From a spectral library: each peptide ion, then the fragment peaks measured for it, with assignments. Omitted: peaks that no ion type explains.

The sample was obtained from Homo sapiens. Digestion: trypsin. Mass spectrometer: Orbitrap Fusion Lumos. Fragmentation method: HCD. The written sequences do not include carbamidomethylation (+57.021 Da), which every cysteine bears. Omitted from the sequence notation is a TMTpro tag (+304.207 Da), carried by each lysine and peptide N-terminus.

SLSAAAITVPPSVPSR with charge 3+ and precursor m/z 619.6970
169.133 2 int VP-CO
175.119 4 y1
197.128 8 int VP
215.139 3 int IT
268.165 8 int AIT-H2O
282.145 2 int PPS
286.176 2 int AIT
321.682 9 y6++
342.177 4 y3-NH3
359.203 5 y3
370.208 22 y7++
381.213 8 int VPPS
392.246 3 b1
458.271 2 y4
505.330 3 b2
545.303 5 y5
574.352 4 b3-H2O
592.363 6 b3
642.357 17 y6
645.389 2 b4-H2O
663.400 27 b4
706.440 2 a5
721.399 4 y7-H2O
722.382 6 y7-NH3
734.437 37 b5
739.409 100 y7
805.474 54 b6
838.477 10 y8
918.557 5 b7
939.525 18 y9
1001.595 16 b8-H2O
1019.604 3 b8
1052.611 2 y10
Estimated probability: 99%

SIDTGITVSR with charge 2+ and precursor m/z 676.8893
158.093 2 y1-NH3
175.119 23 y1
245.125 10 y2-NH3
262.151 5 y2
305.214 4 tag ion
344.193 3 y3-NH3
361.220 3 y3
392.247 10 b1
445.241 4 y4-NH3
462.267 5 y4
505.332 6 b2
620.358 39 b3
632.373 6 y6
667.884 23 parent-H2O++
715.410 3 y7-H2O
721.406 5 b4
733.420 100 y7
778.427 27 b5
848.446 9 y8
863.515 5 a6
891.511 16 b6
961.530 12 y9
974.547 10 b7-H2O
992.558 11 b7
1073.616 3 b8-H2O
1091.626 4 b8
Estimated probability: 99%